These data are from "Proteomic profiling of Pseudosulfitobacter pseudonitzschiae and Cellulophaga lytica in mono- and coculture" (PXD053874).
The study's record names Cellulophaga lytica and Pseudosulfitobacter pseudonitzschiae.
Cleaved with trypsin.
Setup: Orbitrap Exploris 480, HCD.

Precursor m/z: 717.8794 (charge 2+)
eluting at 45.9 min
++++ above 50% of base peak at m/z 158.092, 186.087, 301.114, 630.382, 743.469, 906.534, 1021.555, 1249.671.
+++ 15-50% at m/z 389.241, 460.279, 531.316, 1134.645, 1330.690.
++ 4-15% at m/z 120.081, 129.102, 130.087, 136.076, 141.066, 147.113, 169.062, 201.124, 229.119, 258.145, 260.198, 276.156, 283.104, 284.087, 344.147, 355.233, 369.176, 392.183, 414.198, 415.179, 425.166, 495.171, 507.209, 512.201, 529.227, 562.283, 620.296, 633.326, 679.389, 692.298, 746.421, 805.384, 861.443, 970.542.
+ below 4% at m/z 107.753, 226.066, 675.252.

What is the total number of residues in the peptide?
It has 13 residues.

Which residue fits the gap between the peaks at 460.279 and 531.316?
Measured gap 71.037 versus residue mass 71.037: a match to alanine (A).

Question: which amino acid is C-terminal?
K, that is, lysine.

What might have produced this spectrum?
NADLDYIVAALEK
How sure: firm, 99%

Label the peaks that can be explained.
129.102 (y(1)-H2O) | 130.087 (y(1)-NH3) | 136.076 (Imm-Y) | 147.113 (y(1)) | 158.092 (a(2)) | 169.062 (b(2)-NH3) | 186.087 (b(2)) | 201.124 (int. DL-CO) | 229.119 (int. DL) | 258.145 (y(2)-H2O) | 276.156 (y(2)) | 283.104 (b(3)-H2O) | 284.087 (b(3)-NH3) | 301.114 (b(3)) | 344.147 (int. DLD) | 355.233 (int. IVAA) | 389.241 (y(3)) | 392.183 (int. LDY) | 414.198 (b(4)) | 460.279 (y(4)) | 507.209 (int. DLDY) | 512.201 (b(5)-NH3) | 529.227 (b(5)) | 531.316 (y(5)) | 630.382 (y(6)) | 692.298 (b(6)) | 743.469 (y(7)) | 805.384 (b(7)) | 906.534 (y(8)) | 1021.555 (y(9)) | 1134.645 (y(10)) | 1249.671 (y(11))

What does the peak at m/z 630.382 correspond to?
That's y(6) at m/z 630.382, in other words the last 6 residues (VAALEK), charge 1+.

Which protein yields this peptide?
Two component transcriptional regulator, LuxR family (Celly_2004, F0RDR5, Cellulophaga lytica), residues 105 to 117.

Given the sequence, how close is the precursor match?
Using the theoretical m/z of 717.8774, one obtains an error of +2.8 ppm.

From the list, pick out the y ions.
y1, y2, y3, y4, y5, y6, y7, y8, y9, y10 and y11.